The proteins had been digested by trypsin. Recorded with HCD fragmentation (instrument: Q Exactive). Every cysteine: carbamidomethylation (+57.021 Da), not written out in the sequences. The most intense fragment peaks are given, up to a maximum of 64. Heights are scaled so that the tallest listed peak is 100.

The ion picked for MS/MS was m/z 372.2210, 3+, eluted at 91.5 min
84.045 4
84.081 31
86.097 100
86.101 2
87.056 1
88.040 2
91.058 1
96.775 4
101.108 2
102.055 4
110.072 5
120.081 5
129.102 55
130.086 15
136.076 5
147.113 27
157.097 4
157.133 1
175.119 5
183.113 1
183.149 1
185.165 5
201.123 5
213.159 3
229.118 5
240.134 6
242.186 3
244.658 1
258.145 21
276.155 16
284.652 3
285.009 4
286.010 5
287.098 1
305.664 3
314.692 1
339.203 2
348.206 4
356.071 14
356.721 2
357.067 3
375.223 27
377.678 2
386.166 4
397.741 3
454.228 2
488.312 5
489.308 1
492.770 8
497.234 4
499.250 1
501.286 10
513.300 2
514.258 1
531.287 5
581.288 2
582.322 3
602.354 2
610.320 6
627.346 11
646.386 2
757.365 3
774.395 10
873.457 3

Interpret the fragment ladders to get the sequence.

A neutral mass of 1113.641 Da follows from the precursor at m/z 372.2210 with charge 3+.

y ladder, starting at 19.018 for water plus a proton, read from the C-terminus:
y1 147.113: +128.095 = K
y2 276.155: +129.042 = E
y3 375.223: +99.068 = V
y4 488.312: +113.089 = L/I
y5 602.354: +114.042 = N
y7 774.395: +172.041 = a gap that could be D + G
y8 873.457: +99.062 = V
Intact peptide (MH+) less the final y ion: 241.19 = a gap that could be K + L/I

b ladder (N-terminus first), start = proton (1.007):
b2 242.186: +241.179 = a gap that could be K + L/I
b 513.300: +271.114 = a gap that could be D + R
b 627.346: +114.046 = N

These steps get as far as [241.179]V[172.041]NLVEK, leaving the gaps open. Mass does not tell L from I, so L stands for either.

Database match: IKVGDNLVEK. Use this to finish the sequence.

- IK: calculated 241.179, observed 241.179
- GD: calculated 172.048, observed 172.041
The whole peptide comes to 1113.639 Da, against 1113.641 measured.

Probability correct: 99%
Interpreted peaks: 147.113 y1, 276.155 y2, 375.223 y3, 488.312 y4, 244.658 y4 2+, 602.354 y5, 774.395 y7, 873.457 y8, 501.286 y9 2+, 242.186 b2, 513.300 b5, 627.346 b6, 129.102 y1-H2O, 130.086 y1-NH3, 258.145 y2-H2O, 757.365 y7-NH3, 492.770 y9-NH3 2+, 610.320 b6-NH3, 305.664 b6-NH3 2+, 157.097 internal-VG, 185.165 internal-LV-CO, 201.123 internal-VE-CO, 213.159 internal-LV, 229.118 internal-VE, 287.098 internal-GDN, 386.166 internal-VGDN, 84.045 E-H2O immonium, 84.081 K-NH3 immonium, 86.097 L/I immonium, 87.056 N immonium, 88.040 D immonium, 101.108 K immonium, 102.055 E immonium